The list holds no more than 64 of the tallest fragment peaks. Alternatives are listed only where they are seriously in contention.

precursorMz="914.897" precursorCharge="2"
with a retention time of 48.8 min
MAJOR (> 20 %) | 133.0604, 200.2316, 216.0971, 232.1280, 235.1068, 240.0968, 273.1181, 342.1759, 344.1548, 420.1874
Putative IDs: {"FSGQLNNEGC[Carbamidomethyl]FSQQVN": 0.90}
Chemical formula: C76H113N23O28S
Calculated mass: 1827.7846 Da
Share of listed intensity explained: 83%
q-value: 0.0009
Protein match: Alpha-2-macroglobulin variant 23 (A2M, K4JF16)
Protein positions: 290-305
Organism: Bos taurus
Specificity: one end was not made by the enzyme
Residues the ladder does not order: F1-S2, G3-Q4, L5-Q14
Labelled peaks:
ion	m/z
y1	133.0604
y2	232.1280
b2	235.1068
b4	420.1874
y3-H2O	342.1759
int SQ	216.0971
int SGQ	273.1181
int SQQ	344.1548

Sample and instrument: Species of origin: Bos taurus. Conditions of this sample: strain: TBL20 (BL20 infected with Theileria annulata Hissar); material: extracellular vesicles from culture supernatant; treatment: Theileria annulata infection; time: 12 hours conditioning; medium: RPMI with 20% EV-depleted fetal calf serum; extract: ultracentrifugation EV pellet, tryptic digest. Digestion enzyme: trypsin. The instrument was Q Exactive.